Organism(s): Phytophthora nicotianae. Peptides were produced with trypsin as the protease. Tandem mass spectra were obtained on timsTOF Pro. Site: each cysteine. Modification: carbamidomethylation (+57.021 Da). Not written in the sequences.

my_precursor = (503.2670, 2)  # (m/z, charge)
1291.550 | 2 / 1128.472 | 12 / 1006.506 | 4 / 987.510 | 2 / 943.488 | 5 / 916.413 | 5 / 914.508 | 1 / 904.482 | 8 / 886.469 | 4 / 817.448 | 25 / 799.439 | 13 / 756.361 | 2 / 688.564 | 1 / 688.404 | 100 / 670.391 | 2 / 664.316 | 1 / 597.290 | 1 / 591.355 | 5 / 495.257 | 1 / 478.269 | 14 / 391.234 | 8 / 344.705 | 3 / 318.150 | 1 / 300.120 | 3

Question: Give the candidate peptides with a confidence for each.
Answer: TSEPISPFK
Confidence: 99%

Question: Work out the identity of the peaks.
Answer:
m/z 300.120: b3-18
m/z 344.705: y6^2
m/z 391.234: y3
m/z 478.269: y4
m/z 591.355: y5
m/z 597.290: b6-18
m/z 670.391: y6-18
m/z 688.404: y6
m/z 799.439: y7-18
m/z 817.448: y7
m/z 886.469: y8-18
m/z 904.482: y8

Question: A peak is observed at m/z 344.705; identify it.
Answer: m/z 344.705 represents y6^2, namely the last 6 residues (PISPFK), charge 2+.

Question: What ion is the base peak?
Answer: m/z 688.404 is labelled y6, which refers to the last 6 residues (PISPFK), charge 1+.

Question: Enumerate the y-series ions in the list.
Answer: y3, y4, y5, y6, y7 and y8.